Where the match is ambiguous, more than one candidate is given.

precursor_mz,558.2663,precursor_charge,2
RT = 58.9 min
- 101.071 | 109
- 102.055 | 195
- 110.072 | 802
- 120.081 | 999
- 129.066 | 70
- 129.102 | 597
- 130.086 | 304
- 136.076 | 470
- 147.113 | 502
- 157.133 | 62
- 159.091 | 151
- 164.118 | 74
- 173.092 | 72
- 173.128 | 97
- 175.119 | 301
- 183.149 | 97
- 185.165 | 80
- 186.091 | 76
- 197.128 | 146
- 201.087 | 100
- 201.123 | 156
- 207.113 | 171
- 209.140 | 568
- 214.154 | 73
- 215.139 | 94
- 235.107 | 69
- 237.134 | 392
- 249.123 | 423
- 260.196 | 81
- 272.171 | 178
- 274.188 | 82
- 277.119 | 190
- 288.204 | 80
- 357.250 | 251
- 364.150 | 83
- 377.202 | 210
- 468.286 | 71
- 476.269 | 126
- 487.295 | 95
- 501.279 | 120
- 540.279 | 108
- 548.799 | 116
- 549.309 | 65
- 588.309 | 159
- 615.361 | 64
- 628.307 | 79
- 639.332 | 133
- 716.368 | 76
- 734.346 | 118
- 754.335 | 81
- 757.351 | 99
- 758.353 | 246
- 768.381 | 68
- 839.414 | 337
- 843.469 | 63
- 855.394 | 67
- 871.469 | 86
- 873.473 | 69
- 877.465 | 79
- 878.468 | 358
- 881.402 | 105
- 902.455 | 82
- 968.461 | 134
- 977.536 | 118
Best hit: FEAEYVTEK
Reliability: firm
Also possible: n/a
Modifications: none
Elemental formula: C51H74N10O18
Precursor mass error: -0.2 ppm
Matched intensity: 41%
Bonds covered: 7 of 8
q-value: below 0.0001
Protein: Motile sperm domain-containing protein 2 (Mospd2, Q9CWP6)
Species: Mus musculus
Residues whose order the peaks leave open: T7-E8
What each peak is:
ion	m/z
imm. F	120.081
y1-H2O	129.102
y1	147.113
imm. Y	136.076
a2	249.123
y7	839.414
y1-NH3	130.086
y3	377.202
imm. E	102.055
b2	277.119
y8	968.461
y5	639.332
y4	476.269
int AEY	364.150
y6	768.381
Likely interfering peptide: HVYLDEPIK (2+, m/z 557.30): b2 237.134, y2 260.196, y3 357.250, b5 628.307, b6 757.351, y7 877.465

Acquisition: Species: Mus musculus. Recorded for this sample: genotype: wild type; material: lung; extract: integral membrane fraction (carbonate-extracted); time: adult. Proteins were proteolysed with trypsin.